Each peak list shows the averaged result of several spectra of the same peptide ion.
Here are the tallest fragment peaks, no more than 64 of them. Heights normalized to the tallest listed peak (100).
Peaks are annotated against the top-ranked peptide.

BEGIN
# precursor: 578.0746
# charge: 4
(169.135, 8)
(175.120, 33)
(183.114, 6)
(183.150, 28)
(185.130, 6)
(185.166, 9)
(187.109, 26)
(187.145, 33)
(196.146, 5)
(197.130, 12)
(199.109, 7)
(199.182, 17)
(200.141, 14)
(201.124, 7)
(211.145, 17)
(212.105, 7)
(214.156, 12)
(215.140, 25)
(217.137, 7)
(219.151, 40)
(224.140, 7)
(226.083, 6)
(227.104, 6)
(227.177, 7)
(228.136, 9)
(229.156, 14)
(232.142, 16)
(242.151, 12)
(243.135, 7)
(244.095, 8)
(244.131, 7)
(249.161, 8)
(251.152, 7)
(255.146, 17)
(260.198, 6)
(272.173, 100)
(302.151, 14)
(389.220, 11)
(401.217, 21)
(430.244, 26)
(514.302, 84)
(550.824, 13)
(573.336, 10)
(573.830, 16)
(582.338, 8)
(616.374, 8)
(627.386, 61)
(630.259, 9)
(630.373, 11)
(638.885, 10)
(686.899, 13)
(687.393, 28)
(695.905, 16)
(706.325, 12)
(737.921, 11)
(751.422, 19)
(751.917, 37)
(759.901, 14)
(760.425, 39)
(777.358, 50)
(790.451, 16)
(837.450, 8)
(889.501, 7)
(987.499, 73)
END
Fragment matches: 175.12: y1 | 187.15: internal TI-CO | 197.13: internal TI-H2O | 199.11: internal PT | 199.18: internal LI-CO | 200.14: internal LN-CO | 214.16: a2 | 215.14: internal TI | 224.14: b2-H2O | 226.08: internal NE-H2O | 227.10: internal EP | 227.18: internal LI | 228.14: internal LN | 242.15: b2 | 243.14: internal IE | 244.10: internal NE | 251.15: internal IH | 255.15: y2-NH3 | 272.17: y2 | 389.22: b3 | 401.22: y3 | 514.30: y4 | 573.34: b10-H2O++ | 582.34: b10++ | 627.39: y5 | 630.37: b11-NH3++ | 638.89: b11++ | 686.90: b12-H2O++ | 687.39: b12-NH3++ | 695.91: b12++ | 751.42: b13-H2O++ | 751.92: b13-NH3++ | 760.43: b13++ | 790.45: y6 | 889.50: b15-H2O++
Best hit: QLFIHRPTIGLNEYLIEPR (0.99)
Chemical formula: C107H169N29O28; Explained intensity: 61%; Bond coverage: 11 of 18; Species: Escherichia coli; Order not shown by the fragments: Q1-L2, I4-G10

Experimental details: The biological material was derived from Escherichia coli. Fragment ions were generated by HCD.